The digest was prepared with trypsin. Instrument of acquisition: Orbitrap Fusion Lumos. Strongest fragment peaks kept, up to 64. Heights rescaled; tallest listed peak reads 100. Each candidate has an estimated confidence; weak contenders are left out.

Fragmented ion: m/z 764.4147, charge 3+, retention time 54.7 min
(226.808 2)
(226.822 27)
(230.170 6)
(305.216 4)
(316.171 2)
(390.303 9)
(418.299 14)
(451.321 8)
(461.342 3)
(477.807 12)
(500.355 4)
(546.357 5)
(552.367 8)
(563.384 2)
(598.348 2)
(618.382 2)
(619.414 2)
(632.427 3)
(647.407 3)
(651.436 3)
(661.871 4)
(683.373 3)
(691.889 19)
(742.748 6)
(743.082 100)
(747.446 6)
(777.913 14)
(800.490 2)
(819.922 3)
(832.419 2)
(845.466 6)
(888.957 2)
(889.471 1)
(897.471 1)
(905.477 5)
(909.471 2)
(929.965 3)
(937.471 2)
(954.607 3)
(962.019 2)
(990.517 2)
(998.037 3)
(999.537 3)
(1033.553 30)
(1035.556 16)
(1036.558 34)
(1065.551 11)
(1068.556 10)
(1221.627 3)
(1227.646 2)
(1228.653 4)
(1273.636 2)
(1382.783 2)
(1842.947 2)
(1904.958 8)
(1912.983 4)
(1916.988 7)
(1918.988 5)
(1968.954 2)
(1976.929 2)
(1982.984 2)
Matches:
- (+304.21)-IQTM(+15.99)DNQADRFVTK(+304.21), almost certain, 99%
Matched intensity: 46%
Precursor neutral mass: 2290.222 Da
Order not shown by the fragments: M4-D5, N6-D9, R10-F11
Matched peaks:
(226.808 2) "n/a"
(226.822 27) "n/a"
(230.170 6) "n/a"
(305.216 4) "cleaved tag"
(316.171 2) "n/a"
(390.303 9) "a1"
(418.299 14) "b1"
(451.321 8) "y1"
(461.342 3) "n/a"
(477.807 12) "y5++"
(500.355 4) "n/a"
(546.357 5) "b2"
(552.367 8) "y2"
(563.384 2) "n/a"
(598.348 2) "n/a"
(618.382 2) "n/a"
(619.414 2) "a3"
(632.427 3) "n/a"
(647.407 3) "b3"
(651.436 3) "y3"
(661.871 4) "n/a"
(683.373 3) "y9-NH3++"
(691.889 19) "y9++"
(742.748 6) "n/a"
(743.082 100) "precursor-CH4SO+++"
(747.446 6) "n/a"
(777.913 14) "n/a"
(800.490 2) "n/a"
(819.922 3) "n/a"
(832.419 2) "n/a"
(845.466 6) "b5-CH4SO"
(888.957 2) "n/a"
(889.471 1) "n/a"
(897.471 1) "n/a"
(905.477 5) "y13-CH4SO++"
(909.471 2) "b5"
(929.965 3) "n/a"
(937.471 2) "y13++"
(954.607 3) "y5"
(962.019 2) "n/a"
(990.517 2) "n/a"
(998.037 3) "n/a"
(999.537 3) "n/a"
(1033.553 30) "n/a"
(1035.556 16) "n/a"
(1036.558 34) "n/a"
(1065.551 11) "n/a"
(1068.556 10) "n/a"
(1221.627 3) "n/a"
(1227.646 2) "n/a"
(1228.653 4) "n/a"
(1273.636 2) "b9-CH4SO"
(1382.783 2) "y9"
(1842.947 2) "n/a"
(1904.958 8) "n/a"
(1912.983 4) "n/a"
(1916.988 7) "n/a"
(1918.988 5) "n/a"
(1968.954 2) "n/a"
(1976.929 2) "n/a"
(1982.984 2) "n/a"